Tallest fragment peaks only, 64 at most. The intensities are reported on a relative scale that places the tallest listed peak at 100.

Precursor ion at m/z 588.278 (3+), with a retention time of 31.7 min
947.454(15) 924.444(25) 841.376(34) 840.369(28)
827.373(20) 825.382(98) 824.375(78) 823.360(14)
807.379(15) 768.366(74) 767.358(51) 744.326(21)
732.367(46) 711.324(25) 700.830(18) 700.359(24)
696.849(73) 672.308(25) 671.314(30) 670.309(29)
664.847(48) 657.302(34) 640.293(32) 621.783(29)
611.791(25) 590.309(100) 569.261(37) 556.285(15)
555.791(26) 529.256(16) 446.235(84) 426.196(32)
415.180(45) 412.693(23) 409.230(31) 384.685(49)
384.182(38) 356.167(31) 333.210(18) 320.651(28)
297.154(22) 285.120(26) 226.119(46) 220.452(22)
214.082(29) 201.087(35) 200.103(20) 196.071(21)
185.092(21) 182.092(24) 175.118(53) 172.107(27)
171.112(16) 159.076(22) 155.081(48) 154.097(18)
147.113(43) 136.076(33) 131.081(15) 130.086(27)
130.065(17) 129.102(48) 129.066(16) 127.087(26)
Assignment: PSETPQAEVGPTGCPHR
Confidence: very strong
Monoisotopic mass: 1761.8104 Da; Matched intensity: 25%; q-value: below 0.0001; Protein: Cystathionine beta-synthase (CBS, P35520); Position in protein: 2-18; Protein's organism: Homo sapiens; Precursor neutral mass: 1761.812 Da; Stretches of unproven order: P1-S2, E3-T4, P5-Q6, G13-C14, P15-H16
Annotation:
175.118 y1
409.230 y3
569.261 y5
670.309 y6
767.358 y7
384.182 y7^2+
824.375 y8
412.693 y8^2+
185.092 b2
415.180 b4
640.293 b6
711.324 b7
840.369 b8
297.154 int PQA
426.196 int PQAE

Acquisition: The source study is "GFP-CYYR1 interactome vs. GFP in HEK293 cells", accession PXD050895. Sample organism: Homo sapiens. Sample conditions: strain: HEK293; material: cell lysate; extract: GFP-Trap affinity pull-down. Peptides were generated by digestion with trypsin. For these measurements the instrument was Q Exactive HF-X and fragmentation was done by HCD.